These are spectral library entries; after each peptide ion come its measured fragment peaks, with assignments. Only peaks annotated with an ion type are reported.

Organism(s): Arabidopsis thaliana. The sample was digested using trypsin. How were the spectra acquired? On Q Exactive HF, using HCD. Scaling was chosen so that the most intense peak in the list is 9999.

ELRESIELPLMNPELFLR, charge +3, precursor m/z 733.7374
857.437 = 9999 (b(7)+) | 970.522 = 9735 (b(8)+) | 774.451 = 9447 (y(6)+) | 888.495 = 5502 (y(7)+) | 1019.536 = 4736 (y(8)+) |
183.149 = 4680 (internal-LP-CO) | 211.144 = 3957 (internal-LP) | 1229.672 = 3484 (y(10)+) | 1180.658 = 2658 (b(10)+) | 340.187 = 2380 (internal-ELP) |
175.119 = 2351 (y(1)+) | 615.336 = 1882 (y(10)++) | 534.291 = 1836 (b(9)++) | 387.730 = 1793 (y(6)++) | 728.396 = 1698 (b(6)+) |
942.528 = 1654 (a(8)+) | 1132.621 = 1631 (y(9)+) | 548.356 = 1322 (y(4)+) | 456.227 = 1249 (internal-PLMN) | 677.401 = 1114 (y(5)+) |
829.437 = 1110 (a(7)+) | 1152.661 = 1024 (a(10)+) | 288.203 = 986 (y(2)+) | 839.431 = 962 (b(7)-H2O+) | 201.123 = 881 (internal-SI) |
952.511 = 868 (b(8)-H2O+) | 485.765 = 863 (b(8)++) | 871.473 = 818 (y(7)-NH3+) | 1311.704 = 766 (b(11)+)
Posterior probability: 99%

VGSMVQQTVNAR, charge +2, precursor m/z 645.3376
175.119 = 9999 (y(1)+) | 636.330 = 4354 (parent-H2O++) | 543.290 = 3913 (y(5)-NH3+) | 816.433 = 3764 (y(7)+) | 1133.559 = 3014 (y(10)+) |
1115.546 = 2762 (b(11)+) | 915.499 = 2563 (y(8)+) | 688.360 = 1557 (y(6)+) | 244.129 = 1356 (b(3)+) | 799.409 = 1275 (y(7)-NH3+)
Posterior probability: 99%

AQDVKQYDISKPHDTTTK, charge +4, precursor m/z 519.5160
799.395 = 9999 (y(7)+) | 147.113 = 4305 (y(1)+) | 200.103 = 3643 (b(2)+) | 183.077 = 2886 (b(2)-NH3+) | 565.284 = 2855 (y(5)+) |
400.202 = 2672 (y(7)++) | 703.351 = 2575 (y(12)++) | 564.313 = 2265 (y(10)++) | 758.871 = 2174 (y(13)-NH3++) | 626.320 = 2166 (y(16)+++ isotope) |
450.252 = 1962 (y(4)+) | 767.382 = 1929 (y(13)++) | 554.621 = 1889 (y(14)+++) | 625.985 = 1698 (y(16)+++) | 621.822 = 1631 (y(11)++) |
507.766 = 1629 (y(9)++) | 1014.518 = 1523 (y(9)+)
Posterior probability: 99%

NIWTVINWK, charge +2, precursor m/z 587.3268
200.139 = 9999 (a(2)+) | 946.514 = 4006 (y(7)+) | 159.092 = 2656 (imm. W) | 760.435 = 2446 (y(6)+) | 228.134 = 2217 (b(2)+) |
447.235 = 2088 (y(3)+) | 560.320 = 1775 (y(4)+) | 183.113 = 1605 (internal-TV-H2O) | 659.388 = 1249 (y(5)+) | 333.192 = 1216 (y(2)+) |
369.192 = 1028 (internal-WTV-H2O) | 430.208 = 603 (y(3)-NH3+) | 414.214 = 568 (b(3)+) | 929.495 = 490 (y(7)-NH3+) | 270.124 = 458 (internal-WT-H2O) |
288.135 = 404 (internal-WT) | 273.135 = 404 (internal-NW-CO) | 928.503 = 395 (y(7)-H2O+) | 387.204 = 394 (internal-WTV) | 301.130 = 374 (internal-NW) |
147.113 = 349 (y(1)+) | 201.123 = 321 (internal-TV) | 614.331 = 299 (b(5)+) | 428.253 = 276 (internal-TVIN) | 596.322 = 258 (b(5)-H2O+) |
543.294 = 253 (y(4)-NH3+) | 327.203 = 231 (internal-VIN) | 465.249 = 222 (y(7)-NH3++) | 173.129 = 205 (internal-TV-CO) | 211.108 = 184 (b(2)-NH3+) |
500.289 = 178 (internal-IWTV) | 497.254 = 156 (b(4)-H2O+) | 260.140 = 149 (internal-WT-CO) | 316.167 = 142 (y(2)-NH3+) | 515.266 = 138 (b(4)+)
Posterior probability: 99%

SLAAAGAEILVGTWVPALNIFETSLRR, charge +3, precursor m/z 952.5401
930.513 = 9999 (y(16)++) | 1036.592 = 6977 (y(18)++) | 980.048 = 6723 (y(17)++) | 1221.689 = 5961 (y(22)++) | 272.161 = 5864 (b(3)+) |
201.124 = 4790 (b(2)+) | 173.129 = 4409 (a(2)+) | 1093.133 = 4179 (y(19)++) | 1157.654 = 3484 (y(20)++) | 708.904 = 3203 (y(12)++) |
1257.210 = 3147 (y(23)++) | 343.199 = 2719 (b(4)+) | 902.002 = 2193 (y(15)++) | 1193.175 = 1833 (y(21)++) | 453.249 = 1776 (b(6)-H2O+) |
671.337 = 1741 (b(8)+) | 325.188 = 1660 (b(4)-H2O+) | 851.479 = 1584 (y(14)++) | 396.226 = 1517 (b(5)-H2O+) | 175.120 = 1389 (y(1)+) |
414.237 = 1265 (b(5)+) | 758.439 = 1262 (y(13)++) | 1292.728 = 1246 (y(24)++) | 653.326 = 1213 (b(8)-H2O+) | 1328.240 = 1139 (y(25)++) |
524.284 = 1089 (b(7)-H2O+) | 784.423 = 1060 (b(9)+) | 1399.776 = 1052 (y(12)-NH3+) | 542.295 = 1004 (b(7)+) | 1416.802 = 947 (y(12)+) |
254.151 = 933 (b(3)-H2O+) | 766.412 = 762 (b(9)-H2O+) | 386.242 = 749 (a(5)+) | 329.147 = 697 (internal-AGAE) | 632.388 = 689 (y(5)+) |
271.141 = 673 (internal-AAAG) | 159.092 = 648 (imm. W) | 143.082 = 616 (internal-AA) | 315.204 = 606 (a(4)+) | 327.147 = 557 (internal-GTW-H2O) |
258.109 = 551 (internal-GAE) | 200.103 = 544 (internal-AAG) | 921.509 = 542 (y(16)-H2O++) | 371.193 = 530 (internal-GAEI) | 471.261 = 528 (b(6)+) |
345.158 = 470 (internal-GTW) | 1148.650 = 451 (y(20)-H2O++) | 897.508 = 426 (b(10)+) | 700.391 = 422 (y(12)-NH3++) | 444.223 = 415 (internal-VGTW)
Posterior probability: 90%